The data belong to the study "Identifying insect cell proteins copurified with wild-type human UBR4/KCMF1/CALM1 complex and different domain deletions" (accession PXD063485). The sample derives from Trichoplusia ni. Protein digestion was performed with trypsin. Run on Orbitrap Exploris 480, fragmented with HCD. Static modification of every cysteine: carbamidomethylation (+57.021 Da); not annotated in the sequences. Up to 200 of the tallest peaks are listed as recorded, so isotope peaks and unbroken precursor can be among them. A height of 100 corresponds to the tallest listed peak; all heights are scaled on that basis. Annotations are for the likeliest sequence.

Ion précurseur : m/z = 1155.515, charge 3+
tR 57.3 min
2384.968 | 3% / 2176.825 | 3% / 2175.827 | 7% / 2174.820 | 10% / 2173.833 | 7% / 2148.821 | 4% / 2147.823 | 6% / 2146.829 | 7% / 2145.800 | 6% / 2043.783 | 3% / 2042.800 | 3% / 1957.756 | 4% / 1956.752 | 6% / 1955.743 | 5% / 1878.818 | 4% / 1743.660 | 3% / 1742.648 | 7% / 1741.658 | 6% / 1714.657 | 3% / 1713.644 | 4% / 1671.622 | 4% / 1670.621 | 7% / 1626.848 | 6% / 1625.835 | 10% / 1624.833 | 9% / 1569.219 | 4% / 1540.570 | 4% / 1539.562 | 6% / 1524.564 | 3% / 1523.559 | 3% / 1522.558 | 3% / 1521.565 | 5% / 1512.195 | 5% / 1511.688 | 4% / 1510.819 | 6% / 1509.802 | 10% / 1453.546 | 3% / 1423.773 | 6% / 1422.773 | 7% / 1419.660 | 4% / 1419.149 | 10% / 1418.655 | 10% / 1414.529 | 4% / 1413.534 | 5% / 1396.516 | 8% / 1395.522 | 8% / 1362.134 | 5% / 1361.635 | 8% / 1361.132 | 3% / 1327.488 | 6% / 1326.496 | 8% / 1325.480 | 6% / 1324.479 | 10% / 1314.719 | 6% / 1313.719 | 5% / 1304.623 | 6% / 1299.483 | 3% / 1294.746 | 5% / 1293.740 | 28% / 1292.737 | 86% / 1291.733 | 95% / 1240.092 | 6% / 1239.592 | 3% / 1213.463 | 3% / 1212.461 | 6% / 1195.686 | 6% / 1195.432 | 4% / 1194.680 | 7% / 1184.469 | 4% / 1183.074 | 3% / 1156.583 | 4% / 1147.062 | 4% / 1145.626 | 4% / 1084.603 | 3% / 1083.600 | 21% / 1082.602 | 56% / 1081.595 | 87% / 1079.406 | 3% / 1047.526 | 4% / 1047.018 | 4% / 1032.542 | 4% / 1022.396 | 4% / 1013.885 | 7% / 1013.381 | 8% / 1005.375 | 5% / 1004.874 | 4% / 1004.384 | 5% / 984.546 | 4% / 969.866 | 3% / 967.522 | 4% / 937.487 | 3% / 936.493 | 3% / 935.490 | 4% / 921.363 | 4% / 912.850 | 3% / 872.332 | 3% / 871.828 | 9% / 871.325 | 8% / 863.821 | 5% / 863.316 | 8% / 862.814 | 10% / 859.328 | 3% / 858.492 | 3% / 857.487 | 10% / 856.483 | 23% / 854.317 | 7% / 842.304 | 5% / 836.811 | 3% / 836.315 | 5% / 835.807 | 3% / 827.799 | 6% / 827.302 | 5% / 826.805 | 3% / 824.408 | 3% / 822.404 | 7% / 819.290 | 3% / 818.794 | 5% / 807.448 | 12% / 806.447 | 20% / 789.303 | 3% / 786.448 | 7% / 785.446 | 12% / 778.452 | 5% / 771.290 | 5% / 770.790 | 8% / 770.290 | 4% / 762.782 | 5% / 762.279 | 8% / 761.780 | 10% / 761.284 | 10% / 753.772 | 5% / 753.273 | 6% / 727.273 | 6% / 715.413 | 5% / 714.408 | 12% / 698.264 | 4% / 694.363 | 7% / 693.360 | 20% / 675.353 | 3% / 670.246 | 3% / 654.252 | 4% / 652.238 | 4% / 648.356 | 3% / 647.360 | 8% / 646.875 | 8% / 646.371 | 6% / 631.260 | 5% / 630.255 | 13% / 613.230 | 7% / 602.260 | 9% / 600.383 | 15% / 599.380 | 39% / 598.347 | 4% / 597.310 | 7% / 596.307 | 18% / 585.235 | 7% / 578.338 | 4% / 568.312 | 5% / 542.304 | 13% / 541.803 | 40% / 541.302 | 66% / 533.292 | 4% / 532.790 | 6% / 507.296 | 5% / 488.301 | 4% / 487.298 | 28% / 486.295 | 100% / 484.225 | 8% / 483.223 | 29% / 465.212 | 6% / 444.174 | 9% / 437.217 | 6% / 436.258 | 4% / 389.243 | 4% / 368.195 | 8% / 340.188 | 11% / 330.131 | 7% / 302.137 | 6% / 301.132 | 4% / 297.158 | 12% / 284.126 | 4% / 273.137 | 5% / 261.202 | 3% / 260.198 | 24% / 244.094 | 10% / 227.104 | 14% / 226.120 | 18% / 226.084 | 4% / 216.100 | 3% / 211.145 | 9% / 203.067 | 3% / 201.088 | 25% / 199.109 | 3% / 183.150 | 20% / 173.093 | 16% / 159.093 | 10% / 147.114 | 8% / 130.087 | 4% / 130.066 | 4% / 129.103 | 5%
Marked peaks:
486.30,y4
1291.73,y12
1081.60,y10
1292.74,y12 iso1
541.30,y10(2+)
1082.60,y10 iso1
541.80,y10(2+) iso1
599.38,y5
483.22,internal-PQAAD
487.30,y4 iso1
1293.74,y12 iso2
201.09,b2
260.20,y2
856.48,y8
1083.60,y10 iso2
183.15,internal-PL-CO
226.12,internal-PQ
596.31,internal-PQAADI
173.09,a2
600.38,y5 iso1
227.10,internal-PE
630.26,b5
542.30,y10(2+) iso2
785.45,y7
297.16,internal-PQA
714.41,y6
340.19,internal-IPE
159.09,imm W
857.49,y8 iso1
1324.48,b11
1509.80,y14
2174.82,b20 iso1
1625.84,y15 iso1
244.09,internal-EN
602.26,a5
1624.83,y15
211.15,internal-PL
444.17,b4
147.11,y1
368.20,internal-PQAA
646.88,y12(2+) iso1
484.23,internal-PQAAD iso1
1396.52,b12 iso1
1395.52,b12
1361.64,y26(2+) iso1
1742.65,b16 iso1
613.23,b5-NH3
1422.77,y13
2173.83,b20
786.45,y7 iso1
597.31,internal-PQAADI iso1
2175.83,b20 iso2
330.13,b3
1670.62,b15
1194.68,y11
1325.48,b11 iso1
1626.85,y15 iso2
1741.66,b16
1956.75,b18 iso1
1539.56,b14
646.37,y12(2+)
532.79,y10-NH3(2+)
727.27,b6-NH3
1423.77,y13 iso1
1195.69,y11 iso1
302.14,a3
1294.75,y12 iso3
715.41,y6 iso1
1955.74,b18
1521.57,b14-H2O
1362.13,y26(2+) iso2
129.10,y1-H2O
273.14,internal-NW-CO
631.26,b5 iso1
507.30,internal-PLPQA
842.30,b7-NH3
301.13,internal-NW
1195.43,b10
389.24,y3
533.29,y10-NH3(2+) iso1
1671.62,b15 iso1
436.26,internal-PLPQ
226.08,internal-EN-H2O
984.55,y9
130.09,y1-NH3
578.34,internal-PLPQAA
1957.76,b18 iso2
1540.57,b14 iso1
488.30,y4 iso2
1713.64,a16
967.52,y9-NH3
1523.56,b14-H2O iso2
1522.56,b14-H2O iso1
1743.66,b16 iso2
199.11,internal-PE-CO
216.10,internal-AGS
2176.83,b20 iso3
859.33,b7
1084.60,y10 iso3
261.20,y2 iso1
203.07,internal-DS
1714.66,a16 iso1
1524.56,b14-H2O iso3
858.49,y8 iso2
1361.13,y26(2+)
Shortlist:
1) AEENWNDENAEAGSMAVDSMPLPQAADIPEIK, carrying a sodium ion in place of a proton (+21.982 Da) at an undetermined site: 0.90
Taxon: Trichoplusia ni
Measured neutral mass: 3463.523 Da